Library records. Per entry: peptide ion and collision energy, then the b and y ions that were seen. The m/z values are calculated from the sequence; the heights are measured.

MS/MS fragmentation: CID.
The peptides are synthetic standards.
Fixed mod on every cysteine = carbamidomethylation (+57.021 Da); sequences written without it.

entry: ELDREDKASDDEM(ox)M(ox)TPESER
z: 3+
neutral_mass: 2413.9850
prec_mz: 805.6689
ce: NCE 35
mzs: [391.194, 479.235, 506.707, 514.262, 520.236, 522.751, 571.229, 580.265, 617.289, 628.742, 637.778, 643.305, 702.300, 718.337, 729.772, 758.332, 765.290, 775.817, 829.338, 849.335, 865.372, 886.427, 899.859, 948.385, 957.464, 1012.407, 1120.944, 1141.450, 1159.523, 1256.477, 1274.550]
intensities: [0.27, 0.09, 0.09, 0.09, 0.05, 0.09, 0.18, 0.41, 1.00, 0.23, 0.59, 0.18, 0.14, 0.41, 0.09, 0.55, 0.23, 0.23, 0.14, 0.09, 0.23, 0.23, 0.18, 0.09, 0.09, 0.27, 0.05, 0.27, 0.09, 0.32, 0.05]
ion: ["y3", "b8^2+", "y8^2+", "b4", "y4", "b9^2+", "y9^2+", "b10^2+", "y5", "y10^2+", "b11^2+", "b5", "b12^2+", "y6", "y12^2+", "b6", "y13^2+", "b13^2+", "y14^2+", "b14^2+", "y7", "b7", "b15^2+", "b16^2+", "b8", "y8", "b19^2+", "y9", "b10", "y10", "b11"]

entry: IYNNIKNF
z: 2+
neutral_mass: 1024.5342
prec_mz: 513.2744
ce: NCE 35
mzs: [166.086, 261.158, 277.155, 280.129, 375.201, 391.198, 408.224, 430.735, 456.732, 505.241, 521.308, 618.325, 635.351, 746.420, 749.394, 860.462, 912.457]
intensities: [0.38, 0.03, 0.23, 0.13, 0.08, 0.12, 0.32, 1.00, 0.13, 0.95, 0.05, 0.21, 0.13, 0.10, 0.60, 0.88, 0.09]
ion: ["y1", "y4^2+", "b2", "y2", "y6^2+", "b3", "y3", "b7^2+", "y7^2+", "b4", "y4", "b5", "y5", "b6", "y6", "b7", "y7"]

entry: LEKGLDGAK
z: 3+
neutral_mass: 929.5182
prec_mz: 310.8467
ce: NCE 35
mzs: [147.113, 186.118, 195.603, 243.134, 252.145, 271.171, 275.171, 280.656, 328.684, 344.703, 357.195, 371.229, 390.198, 392.714, 409.224, 541.334, 560.304]
intensities: [0.04, 0.02, 0.09, 0.16, 0.03, 0.09, 0.26, 0.03, 0.27, 0.54, 0.03, 0.02, 0.20, 0.02, 1.00, 0.03, 0.07]
ion: ["y1", "b3^2+", "y4^2+", "b2", "y5^2+", "b5^2+", "y3", "y6^2+", "b6^2+", "y7^2+", "b7^2+", "b3", "y4", "b8^2+", "y8^2+", "b5", "y6"]

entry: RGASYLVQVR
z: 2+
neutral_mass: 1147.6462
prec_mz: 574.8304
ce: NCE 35
mzs: [175.119, 214.130, 274.187, 285.167, 324.677, 372.199, 374.211, 389.235, 402.246, 438.240, 468.269, 487.775, 501.314, 535.262, 614.398, 648.346, 747.415, 777.462, 864.494, 875.473, 935.531, 974.542, 992.552]
intensities: [0.32, 0.03, 0.06, 0.04, 0.10, 0.07, 0.12, 0.09, 0.09, 0.04, 0.04, 0.12, 0.18, 1.00, 0.17, 0.65, 0.63, 0.13, 0.13, 0.67, 0.18, 0.77, 0.64]
ion: ["y1", "b2", "y2", "b3", "b6^2+", "b4", "b7^2+", "y6^2+", "y3", "b8^2+", "y8^2+", "b9^2+", "y4", "b5", "y5", "b6", "b7", "y6", "y7", "b8", "y8", "b9", "y9"]

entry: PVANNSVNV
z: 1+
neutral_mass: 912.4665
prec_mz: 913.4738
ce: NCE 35
mzs: [268.166, 382.208, 496.251, 532.273, 583.283, 646.315, 682.352, 717.353, 796.395, 816.421]
intensities: [0.03, 0.36, 0.32, 0.04, 0.39, 0.36, 1.00, 0.62, 0.93, 0.04]
ion: ["b3", "b4", "b5", "y5", "b6", "y6", "b7", "y7", "b8", "y8"]

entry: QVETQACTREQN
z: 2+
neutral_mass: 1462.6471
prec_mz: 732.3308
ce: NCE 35
mzs: [357.177, 390.162, 458.225, 503.722, 546.263, 554.246, 586.283, 602.275, 618.767, 647.311, 657.320, 666.304, 668.302, 807.341, 817.351, 878.378, 918.399, 1006.437, 1074.500, 1107.485, 1203.542, 1236.527, 1331.601]
intensities: [0.07, 0.04, 0.02, 0.03, 0.27, 0.08, 0.04, 0.13, 0.08, 0.20, 0.46, 1.00, 0.09, 0.41, 0.01, 0.37, 0.07, 0.06, 0.18, 0.15, 0.15, 0.11, 0.03]
ion: ["b3", "y3", "b4", "y8^2+", "y4", "y9^2+", "b5", "b10^2+", "y10^2+", "y5", "b6", "b11^2+", "y11^2+", "y6", "b7", "y7", "b8", "y8", "b9", "y9", "b10", "y10", "b11"]

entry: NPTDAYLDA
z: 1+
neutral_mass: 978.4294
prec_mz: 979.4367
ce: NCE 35
mzs: [313.151, 428.178, 481.229, 499.215, 552.266, 662.278, 667.293, 768.341, 775.362, 865.394, 890.389]
intensities: [0.01, 0.09, 0.04, 0.20, 0.01, 0.58, 0.02, 0.04, 0.91, 0.19, 1.00]
ion: ["b3", "b4", "y4", "b5", "y5", "b6", "y6", "y7", "b7", "y8", "b8"]

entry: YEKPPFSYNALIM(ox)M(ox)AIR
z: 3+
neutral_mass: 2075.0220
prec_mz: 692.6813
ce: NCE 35
mzs: [288.203, 293.113, 327.159, 359.240, 383.701, 421.208, 425.211, 440.243, 475.762, 506.276, 518.261, 532.783, 563.764, 599.282, 614.315, 615.314, 653.311, 655.824, 657.831, 712.366, 731.365, 762.382, 766.395, 779.891, 785.884, 828.418, 849.414, 859.402, 879.479, 892.465, 894.920, 950.516, 951.462, 956.987, 1012.477, 1064.559, 1126.520, 1197.557, 1310.642, 1423.726]
intensities: [0.14, 0.08, 0.06, 0.07, 0.17, 0.10, 0.01, 0.20, 0.09, 0.18, 0.02, 0.07, 0.06, 0.27, 0.07, 0.02, 0.78, 0.23, 0.04, 0.09, 0.01, 0.04, 1.00, 0.02, 0.04, 0.29, 0.06, 0.07, 0.42, 0.25, 0.26, 0.14, 0.58, 0.02, 0.09, 0.06, 0.06, 0.09, 0.05, 0.02]
ion: ["y2", "b2", "y5^2+", "y3", "y6^2+", "b3", "b7^2+", "y7^2+", "y8^2+", "y4", "b4", "y9^2+", "b9^2+", "b10^2+", "y10^2+", "b5", "y5", "b11^2+", "y11^2+", "b12^2+", "y12^2+", "b6", "y6", "y13^2+", "b13^2+", "y14^2+", "b7", "b14^2+", "y7", "y15^2+", "b15^2+", "y8", "b16^2+", "y16^2+", "b8", "y9", "b9", "b10", "b11", "b12"]

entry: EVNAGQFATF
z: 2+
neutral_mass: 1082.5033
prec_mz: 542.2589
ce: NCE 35
mzs: [166.086, 267.134, 338.171, 343.161, 414.198, 471.220, 485.239, 599.278, 613.298, 670.320, 741.357, 746.347, 817.384, 918.432]
intensities: [0.28, 0.37, 0.12, 0.05, 0.09, 0.05, 0.88, 1.00, 0.02, 0.09, 0.09, 0.21, 0.30, 0.56]
ion: ["y1", "y2", "y3", "b3", "b4", "b5", "y4", "b6", "y5", "y6", "y7", "b7", "b8", "b9"]

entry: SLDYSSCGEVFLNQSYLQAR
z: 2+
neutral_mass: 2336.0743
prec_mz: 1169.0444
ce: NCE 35
mzs: [374.215, 487.299, 566.246, 620.328, 650.362, 653.278, 737.394, 813.308, 865.453, 870.330, 886.425, 929.941, 979.496, 999.372, 1011.473, 1068.986, 1092.580, 1098.441, 1125.528, 1239.648, 1245.509, 1338.716, 1358.593, 1467.759, 1472.636, 1524.781, 1600.695, 1684.811, 1687.727, 1771.843, 1850.790, 1858.875, 1963.874]
intensities: [0.05, 0.12, 0.01, 0.03, 0.14, 0.01, 0.24, 0.02, 0.21, 0.02, 0.02, 0.05, 0.61, 0.10, 0.09, 0.05, 0.44, 0.25, 0.01, 1.00, 0.12, 0.32, 0.17, 0.05, 0.08, 0.17, 0.09, 0.11, 0.05, 0.09, 0.05, 0.05, 0.06]
ion: ["y3", "y4", "b5", "y10^2+", "y5", "b6", "y6", "b7", "y7", "b8", "y15^2+", "y16^2+", "y8", "b9", "y17^2+", "y18^2+", "y9", "b10", "y19^2+", "y10", "b11", "y11", "b12", "y12", "b13", "y13", "b14", "y14", "b15", "y15", "b16", "y16", "b17"]